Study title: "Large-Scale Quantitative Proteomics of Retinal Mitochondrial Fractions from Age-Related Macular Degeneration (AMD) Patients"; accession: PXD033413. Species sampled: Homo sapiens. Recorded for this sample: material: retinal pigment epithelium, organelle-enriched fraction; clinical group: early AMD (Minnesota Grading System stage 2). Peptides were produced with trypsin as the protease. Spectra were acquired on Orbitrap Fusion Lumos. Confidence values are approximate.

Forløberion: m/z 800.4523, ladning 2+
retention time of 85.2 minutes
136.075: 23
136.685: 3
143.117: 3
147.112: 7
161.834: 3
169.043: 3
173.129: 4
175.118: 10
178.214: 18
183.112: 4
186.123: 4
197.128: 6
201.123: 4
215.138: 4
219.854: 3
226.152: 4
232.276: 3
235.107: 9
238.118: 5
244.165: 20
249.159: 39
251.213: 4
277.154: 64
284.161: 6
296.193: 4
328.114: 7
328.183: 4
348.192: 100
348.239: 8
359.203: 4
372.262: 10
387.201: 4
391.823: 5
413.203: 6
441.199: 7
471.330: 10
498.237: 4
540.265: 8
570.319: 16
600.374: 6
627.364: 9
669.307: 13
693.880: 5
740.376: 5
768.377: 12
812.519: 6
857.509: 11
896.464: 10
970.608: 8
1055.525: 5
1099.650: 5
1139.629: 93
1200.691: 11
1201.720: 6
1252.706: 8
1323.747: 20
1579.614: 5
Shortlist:
  IYALPDDLVEVKPK (99%)
Modifications: none
Formula: C75H122N16O22
Error: -1.2 ppm
Backbone bonds with an ion: 9 of 13
Taxon: Homo sapiens
Stretches of unproven order: I1-Y2, P5-D7, L8-V9
Labelled peaks:
136.075  imm. Y
147.112  y1
235.107  internal-YA
244.165  y2
249.159  a2
277.154  b2
328.114  internal-PDD
328.183  internal-DLV
348.192  b3
372.262  y3
441.199  internal-LPDD
471.330  y4
540.265  internal-PDDLV
570.319  y10++
600.374  y5
669.307  internal-PDDLVE
812.519  y7
1139.629  y10
1252.706  y11
1323.747  y12